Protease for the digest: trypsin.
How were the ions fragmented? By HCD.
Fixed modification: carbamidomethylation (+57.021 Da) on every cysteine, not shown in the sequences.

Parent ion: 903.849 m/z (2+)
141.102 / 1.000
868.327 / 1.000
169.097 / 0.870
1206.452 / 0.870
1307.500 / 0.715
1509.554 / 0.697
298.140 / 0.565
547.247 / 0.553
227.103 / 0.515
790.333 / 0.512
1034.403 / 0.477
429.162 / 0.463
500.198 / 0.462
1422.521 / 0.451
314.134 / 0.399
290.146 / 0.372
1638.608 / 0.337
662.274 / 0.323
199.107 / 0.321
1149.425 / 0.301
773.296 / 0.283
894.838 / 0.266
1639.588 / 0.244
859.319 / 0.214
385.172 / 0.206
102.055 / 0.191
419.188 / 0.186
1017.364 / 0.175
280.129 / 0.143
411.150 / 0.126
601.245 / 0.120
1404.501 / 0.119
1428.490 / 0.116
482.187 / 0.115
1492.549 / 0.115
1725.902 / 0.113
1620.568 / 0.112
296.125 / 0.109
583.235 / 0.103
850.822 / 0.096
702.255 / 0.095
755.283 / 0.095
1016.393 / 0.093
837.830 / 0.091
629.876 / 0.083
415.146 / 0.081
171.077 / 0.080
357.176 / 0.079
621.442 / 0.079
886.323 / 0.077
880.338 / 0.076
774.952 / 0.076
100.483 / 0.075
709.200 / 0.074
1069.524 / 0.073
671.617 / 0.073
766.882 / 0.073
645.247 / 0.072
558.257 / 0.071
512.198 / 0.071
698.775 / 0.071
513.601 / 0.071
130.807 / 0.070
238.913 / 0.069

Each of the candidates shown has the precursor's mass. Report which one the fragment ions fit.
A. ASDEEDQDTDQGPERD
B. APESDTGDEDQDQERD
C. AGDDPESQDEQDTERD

Candidate B, APESDTGDEDQDQERD. Totals of matched b and y ions: 3 for A, 21 for B and 3 for C.

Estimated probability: 99%
Matched peaks: imm(E) at 102.055; a2 at 141.102; b2 at 169.097; int. PE-CO at 199.107; int. PE at 227.103; b3-H2O at 280.129; y2 at 290.146; int. PES-H2O at 296.125; b3 at 298.140; int. PES at 314.134; a4 at 357.176; b4 at 385.172; y3 at 419.188; int. PESD at 429.162; b5-H2O at 482.187; b5 at 500.198; y4 at 547.247; b6-H2O at 583.235; b6 at 601.245; y5-NH3 at 645.247; y5 at 662.274; y13(2+) at 755.283; b8 at 773.296; y6 at 790.333; y15-H2O(2+) at 859.319; y15(2+) at 868.327; p-H2O(2+) at 894.838; y8-H2O at 1016.393; b10 at 1017.364; y8 at 1034.403; y9 at 1149.425; y10 at 1206.452; y11 at 1307.500; y12-H2O at 1404.501; y12 at 1422.521; y13 at 1509.554; y14 at 1638.608